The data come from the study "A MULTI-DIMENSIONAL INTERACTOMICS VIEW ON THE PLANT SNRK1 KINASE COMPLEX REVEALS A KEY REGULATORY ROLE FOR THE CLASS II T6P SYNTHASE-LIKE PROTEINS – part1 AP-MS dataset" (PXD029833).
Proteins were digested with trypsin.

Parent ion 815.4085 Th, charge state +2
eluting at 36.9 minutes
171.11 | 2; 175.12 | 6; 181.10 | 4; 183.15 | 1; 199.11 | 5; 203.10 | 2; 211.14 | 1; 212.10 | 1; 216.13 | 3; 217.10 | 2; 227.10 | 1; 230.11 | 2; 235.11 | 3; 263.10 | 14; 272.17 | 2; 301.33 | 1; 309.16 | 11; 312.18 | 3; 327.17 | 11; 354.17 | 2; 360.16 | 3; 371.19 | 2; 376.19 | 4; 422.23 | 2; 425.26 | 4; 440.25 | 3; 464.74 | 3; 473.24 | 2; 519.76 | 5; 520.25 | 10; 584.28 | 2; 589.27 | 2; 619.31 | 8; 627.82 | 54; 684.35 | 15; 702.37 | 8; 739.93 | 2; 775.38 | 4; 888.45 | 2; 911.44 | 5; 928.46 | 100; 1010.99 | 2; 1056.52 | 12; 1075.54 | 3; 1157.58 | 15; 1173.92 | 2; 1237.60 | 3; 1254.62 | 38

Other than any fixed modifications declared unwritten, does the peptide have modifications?
No, none.

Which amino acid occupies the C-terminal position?
Arginine, symbol R.

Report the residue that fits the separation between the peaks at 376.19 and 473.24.
The residue matching the gap of 97.05 is proline (P), residue mass 97.05.

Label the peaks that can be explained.
y(1) (175.12), y(2) (312.18), y(3) (425.26), y(5) (702.37), y(7) (928.46), y(7) 2+ (464.74), y(8) (1056.52), y(9) (1157.58), y(10) (1254.62), y(10) 2+ (627.82), y(11) 2+ (684.35), b(2) (263.10), b(3) (376.19), b(4) (473.24), y(7)-NH3 (911.44), y(8)-H2O 2+ (519.76), y(8)-NH3 2+ (520.25), y(10)-NH3 (1237.60), y(10)-NH3 2+ (619.31), a(2) (235.11), internal PT-CO (171.11), internal PT-H2O (181.10), internal LP-CO (183.15), internal PT (199.11), internal LP (211.14), internal TQ-H2O (212.10), internal PE (227.10), internal TQ (230.11), internal LPTQ (440.25)

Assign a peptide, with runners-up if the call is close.
  FDLPTQPENYLHR, probability 99%